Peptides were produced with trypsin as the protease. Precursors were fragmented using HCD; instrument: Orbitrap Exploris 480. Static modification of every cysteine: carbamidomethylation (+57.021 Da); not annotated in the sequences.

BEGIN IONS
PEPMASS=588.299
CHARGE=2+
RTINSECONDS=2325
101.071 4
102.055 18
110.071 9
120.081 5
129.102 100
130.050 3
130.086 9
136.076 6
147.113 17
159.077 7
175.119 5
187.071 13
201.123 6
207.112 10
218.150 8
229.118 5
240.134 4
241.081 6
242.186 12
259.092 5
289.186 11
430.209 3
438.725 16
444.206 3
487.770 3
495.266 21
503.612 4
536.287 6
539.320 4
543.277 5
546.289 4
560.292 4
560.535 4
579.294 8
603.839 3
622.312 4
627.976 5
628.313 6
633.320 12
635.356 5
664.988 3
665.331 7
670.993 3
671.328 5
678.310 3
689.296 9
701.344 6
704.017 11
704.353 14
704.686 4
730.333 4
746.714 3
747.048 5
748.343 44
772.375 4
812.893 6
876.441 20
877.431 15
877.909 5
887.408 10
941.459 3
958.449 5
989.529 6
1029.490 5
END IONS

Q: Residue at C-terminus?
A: Lysine, symbol K.

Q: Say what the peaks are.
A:
102.055	imm E
129.102	y1-H2O
130.086	y1-NH3
147.113	y1
159.077	a2
187.071	b2
201.123	y2-NH3
218.150	y2
242.186	int. LK
289.186	y3
430.209	y9-NH3++
438.725	y9++
444.206	b9++
495.266	y10++
543.277	b5
546.289	y6
579.294	parent-H2O++
633.320	y7
701.344	b7
730.333	y8-H2O
748.343	y8
772.375	b8
876.441	y9
887.408	b9
958.449	b10
989.529	y10
1029.490	b11

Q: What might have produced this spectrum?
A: GELKDSAADAAK
Match confidence: 99%
Close rivals: nothing close

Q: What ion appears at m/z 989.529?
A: The identity of the m/z 989.529 peak is y10: the last 10 residues (LKDSAADAAK), charge 1+.

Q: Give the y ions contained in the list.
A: y1, y2, y3, y6, y7, y8, y9 and y10.

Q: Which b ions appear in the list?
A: b2, b5, b7, b8, b9, b10 and b11.